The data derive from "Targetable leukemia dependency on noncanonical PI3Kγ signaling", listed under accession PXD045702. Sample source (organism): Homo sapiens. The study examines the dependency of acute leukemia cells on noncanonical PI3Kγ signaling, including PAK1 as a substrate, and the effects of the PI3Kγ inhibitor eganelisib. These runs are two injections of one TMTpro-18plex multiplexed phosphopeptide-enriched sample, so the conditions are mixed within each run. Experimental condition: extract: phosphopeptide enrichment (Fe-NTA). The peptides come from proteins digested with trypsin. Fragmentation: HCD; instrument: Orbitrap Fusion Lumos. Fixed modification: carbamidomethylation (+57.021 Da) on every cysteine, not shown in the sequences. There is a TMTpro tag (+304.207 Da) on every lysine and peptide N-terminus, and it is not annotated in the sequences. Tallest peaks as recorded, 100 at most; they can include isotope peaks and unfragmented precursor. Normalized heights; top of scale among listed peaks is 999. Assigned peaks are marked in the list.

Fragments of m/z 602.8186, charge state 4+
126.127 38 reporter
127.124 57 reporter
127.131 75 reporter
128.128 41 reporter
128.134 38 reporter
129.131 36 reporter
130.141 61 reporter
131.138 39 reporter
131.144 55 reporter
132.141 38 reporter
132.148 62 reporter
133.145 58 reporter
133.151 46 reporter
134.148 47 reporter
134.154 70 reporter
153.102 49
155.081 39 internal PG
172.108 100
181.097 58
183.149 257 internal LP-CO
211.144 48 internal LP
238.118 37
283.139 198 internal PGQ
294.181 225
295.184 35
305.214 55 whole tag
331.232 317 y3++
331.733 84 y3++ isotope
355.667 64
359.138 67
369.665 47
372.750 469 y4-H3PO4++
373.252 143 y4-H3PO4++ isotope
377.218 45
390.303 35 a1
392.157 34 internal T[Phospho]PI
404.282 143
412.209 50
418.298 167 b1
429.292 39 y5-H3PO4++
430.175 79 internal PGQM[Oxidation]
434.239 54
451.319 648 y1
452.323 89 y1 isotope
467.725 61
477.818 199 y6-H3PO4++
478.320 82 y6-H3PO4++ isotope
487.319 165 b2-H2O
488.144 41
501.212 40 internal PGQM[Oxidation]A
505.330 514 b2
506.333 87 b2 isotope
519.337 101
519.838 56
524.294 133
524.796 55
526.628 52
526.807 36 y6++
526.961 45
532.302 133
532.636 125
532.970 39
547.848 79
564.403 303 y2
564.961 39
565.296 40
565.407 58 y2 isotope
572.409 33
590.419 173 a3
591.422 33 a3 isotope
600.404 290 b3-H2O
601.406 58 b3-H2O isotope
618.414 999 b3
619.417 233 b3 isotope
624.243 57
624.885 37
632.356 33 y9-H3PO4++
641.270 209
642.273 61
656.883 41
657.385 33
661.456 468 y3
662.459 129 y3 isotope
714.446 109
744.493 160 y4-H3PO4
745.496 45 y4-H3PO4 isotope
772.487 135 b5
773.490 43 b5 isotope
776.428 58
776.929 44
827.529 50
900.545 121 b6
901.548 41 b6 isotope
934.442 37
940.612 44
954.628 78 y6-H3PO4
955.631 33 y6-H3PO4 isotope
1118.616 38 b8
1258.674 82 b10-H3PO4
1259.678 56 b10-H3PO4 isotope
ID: ISLPGQM[Oxidation]AGT[Phospho]PIT[Phospho]PLK 99%
Elemental formula: C89[13C]14H178N20[15N]4O34P2S
Calculated mass: 2407.2484 Da
Explained intensity: 75%
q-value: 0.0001
Neutral mass: 2407.245 Da